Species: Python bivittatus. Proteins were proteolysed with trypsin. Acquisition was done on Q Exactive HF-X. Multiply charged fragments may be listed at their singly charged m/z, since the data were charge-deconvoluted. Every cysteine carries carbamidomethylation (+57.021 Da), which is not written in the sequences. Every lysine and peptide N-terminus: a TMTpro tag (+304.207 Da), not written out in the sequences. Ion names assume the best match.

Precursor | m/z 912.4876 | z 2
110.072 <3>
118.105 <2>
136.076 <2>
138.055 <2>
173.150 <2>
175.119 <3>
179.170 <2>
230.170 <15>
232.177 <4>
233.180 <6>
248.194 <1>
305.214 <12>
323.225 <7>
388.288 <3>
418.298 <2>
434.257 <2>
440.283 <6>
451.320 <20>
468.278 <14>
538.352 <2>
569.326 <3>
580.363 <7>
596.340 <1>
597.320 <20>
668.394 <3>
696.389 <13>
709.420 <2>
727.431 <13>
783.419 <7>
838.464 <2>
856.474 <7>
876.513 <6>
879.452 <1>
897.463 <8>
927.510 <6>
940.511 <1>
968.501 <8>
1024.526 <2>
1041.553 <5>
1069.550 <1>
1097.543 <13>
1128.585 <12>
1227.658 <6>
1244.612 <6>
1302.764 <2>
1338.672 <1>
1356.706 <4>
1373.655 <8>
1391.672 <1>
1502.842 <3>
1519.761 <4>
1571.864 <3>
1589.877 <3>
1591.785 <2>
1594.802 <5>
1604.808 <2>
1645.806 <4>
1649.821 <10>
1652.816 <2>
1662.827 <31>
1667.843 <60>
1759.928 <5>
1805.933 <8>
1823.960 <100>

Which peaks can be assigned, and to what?
451.320 y1; 580.363 y2; 727.431 y3; 856.474 y4; 927.510 y5; 1041.553 y6; 1128.585 y7; 1227.658 y8; 1356.706 y9; 468.278 b1; 597.320 b2; 696.389 b3; 783.419 b4; 897.463 b5; 968.501 b6; 1097.543 b7; 1244.612 b8; 1373.655 b9; 709.420 y3-H2O; 838.464 y4-H2O; 1024.526 y6-NH3; 879.452 b5-H2O; 440.283 a1; 569.326 a2; 668.394 a3; 940.511 a6; 1069.550 a7; 1823.960 precursor; 136.076 imm Y; 305.214 cleaved tag

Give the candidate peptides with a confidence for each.
YEVSNAEFEK
Estimated probability: 0.99

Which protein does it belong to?
Formylglycine-generating enzyme (SUMF1, A0A9F2R7E6), residues 39 to 48.

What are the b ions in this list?
b1, b2, b3, b4, b5, b6, b7, b8 and b9.

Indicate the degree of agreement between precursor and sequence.
theoretical_mz=912.4872; error=+0.5 ppm.